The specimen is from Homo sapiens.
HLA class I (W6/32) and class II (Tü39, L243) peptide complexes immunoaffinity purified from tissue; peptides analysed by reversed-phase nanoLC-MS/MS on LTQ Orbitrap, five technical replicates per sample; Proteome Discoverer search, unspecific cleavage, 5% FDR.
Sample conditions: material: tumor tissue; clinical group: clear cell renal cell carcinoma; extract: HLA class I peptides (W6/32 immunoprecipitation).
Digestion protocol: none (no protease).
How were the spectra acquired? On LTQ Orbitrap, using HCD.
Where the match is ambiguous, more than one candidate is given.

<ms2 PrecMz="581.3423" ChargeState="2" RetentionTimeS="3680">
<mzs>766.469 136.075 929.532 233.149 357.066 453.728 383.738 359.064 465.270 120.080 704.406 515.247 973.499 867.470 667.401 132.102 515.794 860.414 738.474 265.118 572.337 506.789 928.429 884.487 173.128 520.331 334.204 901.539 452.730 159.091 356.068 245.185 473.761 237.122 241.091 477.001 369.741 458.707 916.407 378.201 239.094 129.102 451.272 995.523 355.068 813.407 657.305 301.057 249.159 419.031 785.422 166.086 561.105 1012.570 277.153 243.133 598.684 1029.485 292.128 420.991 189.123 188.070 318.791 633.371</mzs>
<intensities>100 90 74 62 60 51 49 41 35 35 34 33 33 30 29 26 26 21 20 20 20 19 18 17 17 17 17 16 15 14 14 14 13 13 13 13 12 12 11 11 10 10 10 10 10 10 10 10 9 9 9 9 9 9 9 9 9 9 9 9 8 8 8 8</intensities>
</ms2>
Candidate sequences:
#1 HRLIFVYTL	0.99
Mods: none
Chemical formula: C57H88N14O12
Calculated mass: 1160.6706 Da
Precursor mass error: -0.5 ppm
Share of listed intensity explained: 49%
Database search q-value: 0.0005
Source protein: Platelet-derived growth factor D (PDGFD, Q9GZP0)
Residues: 2-10
Protein's organism: Homo sapiens
Order taken from the database: H1-I4
Assigned peaks:
| m/z | ion |
|---|---|
| 120.08 | immonium F |
| 132.10 | y1 |
| 136.08 | immonium Y |
| 233.15 | y2 |
| 237.12 | YT-28 internal |
| 265.12 | YT internal |
| 334.20 | b5(2+) |
| 378.20 | y3-18 |
| 383.74 | b6(2+) |
| 465.27 | b7(2+) |
| 506.79 | b8-18(2+) |
| 515.79 | b8(2+) |
| 520.33 | b4 |
| 572.34 | precursor-18(2+) |
| 667.40 | b5 |
| 738.47 | a6 |
| 766.47 | b6 |
| 901.54 | a7 |
| 929.53 | b7 |
| 1012.57 | b8-18 |